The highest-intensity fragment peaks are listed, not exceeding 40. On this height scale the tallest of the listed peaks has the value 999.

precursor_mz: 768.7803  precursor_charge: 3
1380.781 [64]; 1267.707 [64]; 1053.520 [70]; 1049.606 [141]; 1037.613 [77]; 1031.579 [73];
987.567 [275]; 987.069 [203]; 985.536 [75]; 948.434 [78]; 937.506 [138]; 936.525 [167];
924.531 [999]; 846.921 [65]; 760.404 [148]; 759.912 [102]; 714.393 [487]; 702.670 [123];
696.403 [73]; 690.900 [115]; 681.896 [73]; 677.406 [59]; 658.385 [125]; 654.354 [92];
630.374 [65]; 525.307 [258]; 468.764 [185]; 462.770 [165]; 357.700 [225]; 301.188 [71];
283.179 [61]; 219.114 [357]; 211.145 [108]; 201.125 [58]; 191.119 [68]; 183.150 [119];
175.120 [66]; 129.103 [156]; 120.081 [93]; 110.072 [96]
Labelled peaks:
y1: 175.120
y7: 714.393
y7++: 357.700
y9: 924.531
y9++: 462.770
y10: 1037.613
y19++: 987.069
y19+++: 658.385
b2: 219.114
b9: 985.536
b12: 1267.707
b13: 1380.781
b13++: 690.900
b13-H2O++: 681.896
a2: 191.119
int. LP-CO: 183.150
int. LP: 211.145
int. PGK: 283.179
int. PLEKDA: 654.354
F immonium: 120.081
y19++ M+1: 987.567
Ranking:
  FALPLEKDAPGKIPLPQGVSAR (very likely, 90%)
Chemical formula: C106H174N28O29 | Backbone bonds with an ion: 7 of 21 | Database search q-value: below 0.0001 | Species: Acididesulfobacillus acetoxydans | Order not fixed by the main ion series: F1-A2, P4-A9, P10-K12, P14-L15, P16-A21

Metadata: The biological source of the sample is Acididesulfobacillus acetoxydans. Sample details: strain: DSM 29876; material: cells; medium: anoxic basal medium with glycerol and yeast extract; time: mid-exponential phase; treatment: nitrate as electron acceptor (20 mM nitrate). Cleaved with trypsin. Acquisition: HCD on Orbitrap Exploris 480.